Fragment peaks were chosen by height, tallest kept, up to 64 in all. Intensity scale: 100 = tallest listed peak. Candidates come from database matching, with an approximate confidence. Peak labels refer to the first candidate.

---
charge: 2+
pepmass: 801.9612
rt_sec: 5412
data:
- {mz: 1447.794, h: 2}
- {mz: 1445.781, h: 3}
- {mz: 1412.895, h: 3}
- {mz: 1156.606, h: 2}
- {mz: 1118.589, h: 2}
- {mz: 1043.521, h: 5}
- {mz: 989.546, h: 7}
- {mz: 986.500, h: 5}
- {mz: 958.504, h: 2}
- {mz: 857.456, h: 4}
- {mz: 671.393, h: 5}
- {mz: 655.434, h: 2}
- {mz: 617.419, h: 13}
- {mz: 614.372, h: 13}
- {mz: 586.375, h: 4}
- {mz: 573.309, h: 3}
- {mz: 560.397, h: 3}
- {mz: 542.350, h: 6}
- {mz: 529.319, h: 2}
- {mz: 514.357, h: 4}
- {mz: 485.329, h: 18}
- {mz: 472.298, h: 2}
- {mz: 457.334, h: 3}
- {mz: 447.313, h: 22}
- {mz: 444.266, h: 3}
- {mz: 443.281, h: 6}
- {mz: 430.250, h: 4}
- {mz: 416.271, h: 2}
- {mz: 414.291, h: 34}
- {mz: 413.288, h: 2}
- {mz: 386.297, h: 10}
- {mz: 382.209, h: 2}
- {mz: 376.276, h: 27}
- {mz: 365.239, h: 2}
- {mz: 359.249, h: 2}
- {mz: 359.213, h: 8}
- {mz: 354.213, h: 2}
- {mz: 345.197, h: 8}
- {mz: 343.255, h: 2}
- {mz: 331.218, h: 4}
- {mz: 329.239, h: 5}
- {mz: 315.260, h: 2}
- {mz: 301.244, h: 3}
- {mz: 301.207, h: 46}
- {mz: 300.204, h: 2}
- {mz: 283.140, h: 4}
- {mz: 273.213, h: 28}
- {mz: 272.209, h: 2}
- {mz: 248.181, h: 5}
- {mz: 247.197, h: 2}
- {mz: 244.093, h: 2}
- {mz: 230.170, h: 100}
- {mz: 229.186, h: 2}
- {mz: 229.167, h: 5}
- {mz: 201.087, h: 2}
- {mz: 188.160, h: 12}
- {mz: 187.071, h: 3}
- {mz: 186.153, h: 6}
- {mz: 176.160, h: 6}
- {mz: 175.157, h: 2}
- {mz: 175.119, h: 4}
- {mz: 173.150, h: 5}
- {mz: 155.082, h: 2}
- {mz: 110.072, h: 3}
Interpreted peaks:
y(1)	376.276
y(2)	447.313
y(3)	560.397
y(4)	617.419
y(8)	989.546
y(9)	1118.589
b(1)	301.207
b(2)	414.291
b(3)	485.329
b(4)	614.372
b(5)	671.393
b(7)	857.456
b(8)	986.500
b(9)	1043.521
b(10)	1156.606
y(1)-NH3	359.249
a(1)	273.213
a(2)	386.297
a(3)	457.334
a(4)	586.375
a(8)	958.504
EG internal	187.071
AE internal	201.087
GEG internal	244.093
whole tag	230.170
Best hit: [TMT6plex]-ALAEGEGEGIAK[TMT6plex]
Confidence: almost certain
Modifications: a TMT 6/10/11-plex tag on the N-terminus and a TMT 6/10/11-plex tag on K12; Formula: C64[13C]8H121N15[15N]2O23; Calculated monoisotopic mass: 1601.9030 Da; Precursor mass error: +3.0 ppm; Matched intensity: 72%; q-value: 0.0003; Source protein: Putative Lipoamide dehydrogenase 1 (DLD2, R1E5W6); Protein positions: 437-448; Protein's organism: Emiliania huxleyi; Observed mass: 1601.908 Da

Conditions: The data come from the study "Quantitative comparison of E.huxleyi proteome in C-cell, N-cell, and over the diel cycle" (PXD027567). The sample material stems from Emiliania huxleyi. Quantitative TMT proteomics of whole-cell Emiliania huxleyi proteome over a 24 hour light/dark cycle, and comparing calcifying C-cells with non-calcifying N-cells. The design samples time points across the diel cycle. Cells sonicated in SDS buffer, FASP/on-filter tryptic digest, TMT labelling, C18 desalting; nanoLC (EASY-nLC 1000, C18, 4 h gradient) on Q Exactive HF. The enzyme used for digestion was trypsin. Instrument and fragmentation method: Q Exactive HF, HCD.